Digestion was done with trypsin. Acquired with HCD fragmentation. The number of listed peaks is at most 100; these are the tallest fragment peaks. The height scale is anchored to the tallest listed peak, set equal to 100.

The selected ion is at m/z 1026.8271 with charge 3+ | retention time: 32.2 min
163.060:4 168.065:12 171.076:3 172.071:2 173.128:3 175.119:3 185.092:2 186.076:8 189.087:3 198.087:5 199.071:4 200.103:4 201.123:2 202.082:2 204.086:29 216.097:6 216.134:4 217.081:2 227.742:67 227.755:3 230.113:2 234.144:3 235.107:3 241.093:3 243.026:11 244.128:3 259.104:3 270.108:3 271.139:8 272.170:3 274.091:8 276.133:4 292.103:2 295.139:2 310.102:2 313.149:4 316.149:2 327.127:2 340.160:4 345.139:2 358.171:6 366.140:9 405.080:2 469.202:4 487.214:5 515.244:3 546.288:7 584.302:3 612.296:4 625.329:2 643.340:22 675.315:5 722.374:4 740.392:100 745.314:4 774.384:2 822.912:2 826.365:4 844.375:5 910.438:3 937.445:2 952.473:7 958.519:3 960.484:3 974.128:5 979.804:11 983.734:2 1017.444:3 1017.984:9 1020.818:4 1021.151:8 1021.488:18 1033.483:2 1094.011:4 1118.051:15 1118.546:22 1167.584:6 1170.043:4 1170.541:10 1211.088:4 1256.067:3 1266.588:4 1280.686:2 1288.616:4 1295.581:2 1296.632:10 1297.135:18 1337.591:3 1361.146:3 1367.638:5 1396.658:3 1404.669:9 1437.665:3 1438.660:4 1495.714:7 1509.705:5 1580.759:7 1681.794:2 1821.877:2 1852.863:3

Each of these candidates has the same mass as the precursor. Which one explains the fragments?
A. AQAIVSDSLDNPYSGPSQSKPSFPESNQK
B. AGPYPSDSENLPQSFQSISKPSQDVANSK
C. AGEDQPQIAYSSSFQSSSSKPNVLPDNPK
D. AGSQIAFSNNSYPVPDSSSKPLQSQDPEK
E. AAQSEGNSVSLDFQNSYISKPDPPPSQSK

E (AAQSEGNSVSLDFQNSYISKPDPPPSQSK). Matched b and y ions per candidate: 4 for A, 2 for B, 2 for C, 2 for D and 23 for E.

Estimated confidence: secure
Fragment annotation: 234.14: y2, 546.29: y5, 643.34: y6, 740.39: y7, 952.47: y9, 1167.58: y11, 584.30: y11++, 1280.69: y12, 722.37: y13++, 822.91: y15++, 960.48: y17++, 1017.98: y18++, 1118.05: y20++, 1211.09: y22++, 1296.63: y24++, 1361.15: y25++, 1404.67: y26++, 271.14: b3, 358.17: b4, 487.21: b5, 745.31: b8, 844.38: b9, 1170.04: b22++, 216.13: y2-H2O, 625.33: y6-H2O, 1495.71: y28-NH3++, 340.16: b4-H2O, 469.20: b5-H2O, 826.37: b9-H2O, 1020.82: prec-H2O+++, 1021.15: prec-NH3+++, 172.07: int. GN, 173.13: int. SL-CO, 185.09: int. PS, 189.09: int. SE-CO, 198.09: int. QS-H2O, 199.07: int. SE-H2O, 200.10: int. AQ, 201.12: int. SL, 202.08: int. NS, 216.10: int. QS, 217.08: int. SE, 241.09: int. GNS-H2O, 259.10: int. GNS, 276.13: int. FQ, 295.14: int. PSQ-H2O, 313.15: int. PSQ, 316.15: int. SLD, 327.13: int. QSE-H2O, 345.14: int. QSE, 1021.49: prec-NH3+++ isotope, 1118.55: y20++ isotope, 1170.54: b22++ isotope, 1297.14: y24++ isotope